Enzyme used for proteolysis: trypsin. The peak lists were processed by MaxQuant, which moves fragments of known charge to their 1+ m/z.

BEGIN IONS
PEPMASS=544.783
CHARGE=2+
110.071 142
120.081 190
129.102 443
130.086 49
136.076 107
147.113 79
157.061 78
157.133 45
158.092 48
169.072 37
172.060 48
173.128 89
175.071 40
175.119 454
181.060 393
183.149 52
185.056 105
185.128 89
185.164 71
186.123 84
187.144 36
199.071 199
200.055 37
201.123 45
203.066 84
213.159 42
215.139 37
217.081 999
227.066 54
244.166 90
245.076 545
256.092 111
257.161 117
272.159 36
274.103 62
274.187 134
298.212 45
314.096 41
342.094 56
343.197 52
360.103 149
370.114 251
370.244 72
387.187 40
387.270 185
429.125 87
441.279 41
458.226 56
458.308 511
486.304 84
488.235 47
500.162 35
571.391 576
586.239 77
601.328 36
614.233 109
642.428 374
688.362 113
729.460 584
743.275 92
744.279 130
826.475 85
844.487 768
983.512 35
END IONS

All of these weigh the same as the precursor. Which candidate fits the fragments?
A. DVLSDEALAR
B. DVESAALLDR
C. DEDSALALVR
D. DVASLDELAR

DEDSALALVR, labeled C. Matched b and y ions by option: 1 for A, 1 for B, 10 for C and 1 for D.

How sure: very strong, 99%
Fragment annotation: y1 +R = 175.119 | y2 +V = 274.187 | y3 +L = 387.270 | y4 +A = 458.308 | y5 +L = 571.391 | y6 +A = 642.428 | y7 +S = 729.460 | y8 +D = 844.487 | b2 +DE = 245.076 | b3 +D = 360.103 | y1-NH3 = 158.092 | y2-NH3 = 257.161 | y3-NH3 = 370.244 | y4-NH3 = 441.279 | y8-H2O = 826.475 | b2-H2O = 227.066 | b3-H2O = 342.094 | b4-H2O = 429.125 | b5-H2O = 500.162 | a2 = 217.081 | internal-AL-CO = 157.133 | internal-DS-CO = 175.071 | internal-DS-H2O = 185.056 | internal-AL = 185.128 | internal-LV-CO = 185.164 | internal-DS = 203.066 | internal-LV = 213.159 | internal-DSA-H2O = 256.092 | internal-SAL = 272.159 | internal-DSA = 274.103 | internal-LAL = 298.212 | internal-SALA = 343.197 | internal-DSAL = 387.187